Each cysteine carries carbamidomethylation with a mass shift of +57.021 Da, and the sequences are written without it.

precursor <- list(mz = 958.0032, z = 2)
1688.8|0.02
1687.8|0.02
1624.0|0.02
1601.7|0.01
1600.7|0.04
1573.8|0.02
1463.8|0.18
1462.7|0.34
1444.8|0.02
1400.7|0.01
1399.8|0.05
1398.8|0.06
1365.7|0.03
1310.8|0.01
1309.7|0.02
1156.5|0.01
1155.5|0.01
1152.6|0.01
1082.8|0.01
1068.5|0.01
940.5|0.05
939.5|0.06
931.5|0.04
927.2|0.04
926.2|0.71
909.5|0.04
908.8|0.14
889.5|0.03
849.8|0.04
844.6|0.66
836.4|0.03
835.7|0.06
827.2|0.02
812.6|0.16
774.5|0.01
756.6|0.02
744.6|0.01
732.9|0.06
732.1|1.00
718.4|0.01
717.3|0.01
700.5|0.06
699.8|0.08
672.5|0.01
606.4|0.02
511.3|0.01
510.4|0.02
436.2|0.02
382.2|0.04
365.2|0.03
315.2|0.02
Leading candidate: VKPQPPLSDAYLSGM[Oxidation]PAK
Est. probability: 99%
Chemical formula: C86H139N21O26S
Mass error: -0.1 ppm
Matched intensity: 56%
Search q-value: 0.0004
Protein's organism: Homo sapiens
Neutral mass: 1913.992 Da
Peak annotations:
  315.2 y3
  606.4 y6
  732.1 y14++
  844.6 y16++
  908.8 y17++
  1309.7 b12
  1310.8 b12 isotope
  1365.7 y13
  1462.7 y14
  1463.8 y14 isotope
  1573.8 y15-NH3
  1600.7 b15
  1601.7 b15 isotope

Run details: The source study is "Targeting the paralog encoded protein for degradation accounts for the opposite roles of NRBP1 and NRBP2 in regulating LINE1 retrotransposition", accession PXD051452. Organism(s): Homo sapiens. The protease used was trypsin. Fragments were measured at unit resolution, so match them within 0.5 m/z.